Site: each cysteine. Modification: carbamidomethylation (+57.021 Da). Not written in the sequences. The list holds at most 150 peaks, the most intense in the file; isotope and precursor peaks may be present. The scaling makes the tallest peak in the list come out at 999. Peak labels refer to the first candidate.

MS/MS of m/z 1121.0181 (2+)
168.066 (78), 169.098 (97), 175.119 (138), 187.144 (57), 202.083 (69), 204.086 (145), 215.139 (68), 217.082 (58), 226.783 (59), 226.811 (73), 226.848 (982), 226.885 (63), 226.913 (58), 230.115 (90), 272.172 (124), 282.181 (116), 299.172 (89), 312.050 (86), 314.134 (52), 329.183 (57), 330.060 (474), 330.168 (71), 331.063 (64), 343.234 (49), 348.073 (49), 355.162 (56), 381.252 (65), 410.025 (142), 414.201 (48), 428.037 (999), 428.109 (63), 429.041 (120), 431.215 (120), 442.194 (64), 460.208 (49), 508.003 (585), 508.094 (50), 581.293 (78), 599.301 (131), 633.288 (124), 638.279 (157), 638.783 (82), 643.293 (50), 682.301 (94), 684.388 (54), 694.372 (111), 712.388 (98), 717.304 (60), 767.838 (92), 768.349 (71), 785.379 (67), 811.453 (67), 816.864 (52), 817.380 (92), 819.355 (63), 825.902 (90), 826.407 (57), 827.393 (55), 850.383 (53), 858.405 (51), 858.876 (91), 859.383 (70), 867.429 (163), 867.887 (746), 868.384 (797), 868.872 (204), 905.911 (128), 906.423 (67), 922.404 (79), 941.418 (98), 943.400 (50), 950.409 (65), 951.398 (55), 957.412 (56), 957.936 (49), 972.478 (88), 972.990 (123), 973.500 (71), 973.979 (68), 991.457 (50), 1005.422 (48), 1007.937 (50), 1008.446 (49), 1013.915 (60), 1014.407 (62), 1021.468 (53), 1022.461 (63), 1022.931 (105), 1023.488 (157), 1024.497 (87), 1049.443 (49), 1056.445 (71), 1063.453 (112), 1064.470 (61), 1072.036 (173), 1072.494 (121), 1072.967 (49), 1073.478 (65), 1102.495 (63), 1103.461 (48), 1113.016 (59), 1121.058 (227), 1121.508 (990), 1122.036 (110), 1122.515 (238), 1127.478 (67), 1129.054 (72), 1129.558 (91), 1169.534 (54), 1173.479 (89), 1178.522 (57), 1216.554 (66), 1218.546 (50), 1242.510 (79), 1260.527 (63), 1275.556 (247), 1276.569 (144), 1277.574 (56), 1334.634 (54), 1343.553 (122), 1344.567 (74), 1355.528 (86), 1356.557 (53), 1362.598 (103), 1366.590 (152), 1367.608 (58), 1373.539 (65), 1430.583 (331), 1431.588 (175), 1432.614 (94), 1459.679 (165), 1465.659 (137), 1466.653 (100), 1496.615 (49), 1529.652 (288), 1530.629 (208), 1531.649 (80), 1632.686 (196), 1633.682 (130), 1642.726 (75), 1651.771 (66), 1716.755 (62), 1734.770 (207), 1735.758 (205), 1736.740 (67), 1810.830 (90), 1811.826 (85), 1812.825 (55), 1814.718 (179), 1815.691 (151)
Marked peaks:
y8 941.418
y9 1056.445
y10 1127.478
y11 1242.510
y12 1343.553
y13 1430.583
y14 1529.652
y15 1642.726
y17 1810.830
y17(2+) 905.911
y20(2+) 1064.470
b2 215.139
b3 330.168
b4 431.215
b6 599.301
b7 712.388
b8 811.453
y13-64 1366.590
y14-64 1465.659
y19-17(2+) 1005.422
b6-18 581.293
b7-18 694.372
a2 187.144
y12+i 1344.567
y13+i 1431.588
y14-64+i 1466.653
y17+i 1811.826
y17+2i 1812.825
Top hit: LTDTPAIVSTDADEMSTQM[Oxidation]AK [tentative]; LTDTPAIVSTDADEM[Oxidation]STQMAK [tentative]
The doubt is over which residue is modified.
From protein: Chaperone protein HtpG (htpG, P0A6Z5)
Residues: 532-552

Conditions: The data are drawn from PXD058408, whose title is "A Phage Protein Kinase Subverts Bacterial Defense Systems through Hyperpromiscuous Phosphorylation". Organism of origin: Escherichia coli. The study asks how the T7 phage kinase (T7K, gene 0.7) counteracts bacterial defences, using phosphoproteomics of E. coli infected with wild-type T7 and kinase mutants, other phages, or carrying defence systems. The design includes uninfected controls, kinase knockout and catalytic-dead T7 mutants, time courses, and three biological replicates per infection state. Sample conditions: material: cells. Enzyme: trypsin. Tandem mass spectra were obtained by HCD.